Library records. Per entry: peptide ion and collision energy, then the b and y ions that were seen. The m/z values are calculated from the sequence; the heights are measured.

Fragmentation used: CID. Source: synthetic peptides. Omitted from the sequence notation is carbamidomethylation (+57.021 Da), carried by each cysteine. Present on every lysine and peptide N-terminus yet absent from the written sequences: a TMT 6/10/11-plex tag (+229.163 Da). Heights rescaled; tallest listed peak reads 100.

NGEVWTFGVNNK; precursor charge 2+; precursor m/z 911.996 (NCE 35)
    productMz:344.2131 | rel:13 | ion:b1
    productMz:376.2757 | rel:20 | ion:y1
    productMz:401.2346 | rel:13 | ion:b2
    productMz:490.3187 | rel:20 | ion:y2
    productMz:530.2772 | rel:100 | ion:b3
    productMz:604.3616 | rel:47 | ion:y3
    productMz:629.3456 | rel:73 | ion:b4
    productMz:703.4300 | rel:13 | ion:y4
    productMz:760.4515 | rel:73 | ion:y5
    productMz:815.4249 | rel:60 | ion:b5
    productMz:916.4726 | rel:7 | ion:b6
    productMz:1008.5676 | rel:60 | ion:y7
    productMz:1063.5410 | rel:27 | ion:b7
    productMz:1120.5625 | rel:20 | ion:b8
    productMz:1194.6469 | rel:67 | ion:y8
    productMz:1219.6309 | rel:27 | ion:b9
    productMz:1293.7153 | rel:33 | ion:y9
    productMz:1333.6738 | rel:13 | ion:b10
    productMz:1479.7793 | rel:13 | ion:y11

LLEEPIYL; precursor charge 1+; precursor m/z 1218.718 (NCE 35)
    productMz:343.2543 | rel:2 | ion:b1
    productMz:456.3383 | rel:13 | ion:b2
    productMz:505.3021 | rel:3 | ion:y4
    productMz:585.3809 | rel:39 | ion:b3
    productMz:714.4235 | rel:100 | ion:b4
    productMz:811.4763 | rel:16 | ion:b5
    productMz:876.4713 | rel:2 | ion:y7
    productMz:924.5604 | rel:55 | ion:b6
    productMz:1087.6237 | rel:99 | ion:b7

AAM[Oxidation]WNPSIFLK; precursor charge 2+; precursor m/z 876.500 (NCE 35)
    productMz:301.2073 | rel:18 | ion:b1
    productMz:372.2444 | rel:29 | ion:b2
    productMz:376.2757 | rel:42 | ion:y1
    productMz:489.3598 | rel:24 | ion:y2
    productMz:519.2798 | rel:1 | ion:b3
    productMz:636.4282 | rel:52 | ion:y3
    productMz:690.8810 | rel:1 | ion:y9^2+
    productMz:705.3591 | rel:40 | ion:b4
    productMz:726.3995 | rel:2 | ion:y10^2+
    productMz:749.5123 | rel:14 | ion:y4
    productMz:819.4021 | rel:86 | ion:b5
    productMz:836.5443 | rel:21 | ion:y5
    productMz:916.4548 | rel:9 | ion:b6
    productMz:933.5970 | rel:100 | ion:y6
    productMz:1003.4869 | rel:13 | ion:b7
    productMz:1047.6400 | rel:34 | ion:y7
    productMz:1116.5709 | rel:24 | ion:b8
    productMz:1263.6394 | rel:17 | ion:b9
    productMz:1376.7234 | rel:15 | ion:b10
    productMz:1380.7548 | rel:10 | ion:y9
    productMz:1451.7919 | rel:10 | ion:y10

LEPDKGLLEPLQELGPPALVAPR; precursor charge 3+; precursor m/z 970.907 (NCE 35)
    productMz:343.2088 | rel:7 | ion:y3
    productMz:442.2773 | rel:3 | ion:y4
    productMz:472.2969 | rel:15 | ion:b2
    productMz:521.3209 | rel:2 | ion:b5^2+
    productMz:549.8316 | rel:4 | ion:b6^2+
    productMz:555.3613 | rel:3 | ion:y5
    productMz:606.3737 | rel:26 | ion:b7^2+
    productMz:624.3589 | rel:1 | ion:y12^2+
    productMz:626.3984 | rel:8 | ion:y6
    productMz:662.9156 | rel:22 | ion:b8^2+
    productMz:684.3766 | rel:35 | ion:b4
    productMz:723.4512 | rel:5 | ion:y7
    productMz:727.4370 | rel:100 | ion:b9^2+
    productMz:729.4274 | rel:5 | ion:y14^2+
    productMz:775.9633 | rel:9 | ion:b10^2+
    productMz:820.5040 | rel:50 | ion:y8
    productMz:832.5054 | rel:20 | ion:b11^2+
    productMz:850.4907 | rel:1 | ion:y16^2+
    productMz:877.5254 | rel:58 | ion:y9
    productMz:935.5435 | rel:2 | ion:y18^2+
    productMz:961.0560 | rel:20 | ion:b13^2+
    productMz:990.6095 | rel:26 | ion:y10
    productMz:1017.5980 | rel:30 | ion:b14^2+
    productMz:1041.6345 | rel:2 | ion:b5
    productMz:1046.1088 | rel:34 | ion:b15^2+
    productMz:1094.6351 | rel:1 | ion:b16^2+
    productMz:1098.6559 | rel:1 | ion:b6
    productMz:1114.1724 | rel:26 | ion:y19^2+
    productMz:1119.6521 | rel:20 | ion:y11
    productMz:1143.1615 | rel:5 | ion:b17^2+
    productMz:1171.6859 | rel:2 | ion:y20^2+
    productMz:1178.6801 | rel:5 | ion:b18^2+
    productMz:1211.7400 | rel:6 | ion:b7
    productMz:1220.2123 | rel:14 | ion:y21^2+
    productMz:1247.7107 | rel:10 | ion:y12
    productMz:1284.7563 | rel:12 | ion:b20^2+
    productMz:1320.2749 | rel:4 | ion:b21^2+
    productMz:1324.8241 | rel:8 | ion:b8
    productMz:1360.7947 | rel:3 | ion:y13
    productMz:1368.8013 | rel:9 | ion:b22^2+
    productMz:1453.8667 | rel:27 | ion:b9
    productMz:1457.8475 | rel:41 | ion:y14
    productMz:1586.8900 | rel:6 | ion:y15
    productMz:1664.0035 | rel:2 | ion:b11
    productMz:1699.9741 | rel:3 | ion:y16

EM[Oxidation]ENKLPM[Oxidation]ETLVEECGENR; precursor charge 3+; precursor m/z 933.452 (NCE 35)
    productMz:553.7994 | rel:33 | ion:b5^2+
    productMz:610.3415 | rel:100 | ion:b6^2+
    productMz:635.2566 | rel:67 | ion:y5
    productMz:764.2992 | rel:33 | ion:y6
    productMz:893.3418 | rel:67 | ion:y7
    productMz:953.5070 | rel:33 | ion:b12^2+
    productMz:992.4102 | rel:33 | ion:y8
    productMz:1018.0283 | rel:33 | ion:b13^2+
    productMz:1082.5496 | rel:67 | ion:b14^2+
    productMz:1206.5419 | rel:33 | ion:y10
    productMz:1255.5969 | rel:67 | ion:b17^2+
    productMz:1579.6727 | rel:67 | ion:y13

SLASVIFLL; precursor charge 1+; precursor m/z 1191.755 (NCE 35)
    productMz:430.2863 | rel:1 | ion:b2
    productMz:501.3234 | rel:2 | ion:b3
    productMz:588.3555 | rel:3 | ion:b4
    productMz:687.4238 | rel:23 | ion:b5
    productMz:800.5079 | rel:57 | ion:b6
    productMz:947.5764 | rel:30 | ion:b7
    productMz:1060.6604 | rel:100 | ion:b8

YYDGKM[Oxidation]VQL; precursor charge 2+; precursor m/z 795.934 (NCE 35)
    productMz:393.2336 | rel:9 | ion:b1
    productMz:543.3052 | rel:9 | ion:b5^2+
    productMz:556.2969 | rel:7 | ion:b2
    productMz:599.8206 | rel:1 | ion:y8^2+
    productMz:616.8229 | rel:8 | ion:b6^2+
    productMz:666.3571 | rel:20 | ion:b7^2+
    productMz:671.3238 | rel:100 | ion:b3
    productMz:728.3453 | rel:2 | ion:b4
    productMz:730.3864 | rel:32 | ion:b8^2+
    productMz:920.5436 | rel:50 | ion:y6
    productMz:1035.5706 | rel:5 | ion:y7
    productMz:1085.6031 | rel:2 | ion:b5
    productMz:1198.6339 | rel:7 | ion:y8
    productMz:1331.7070 | rel:1 | ion:b7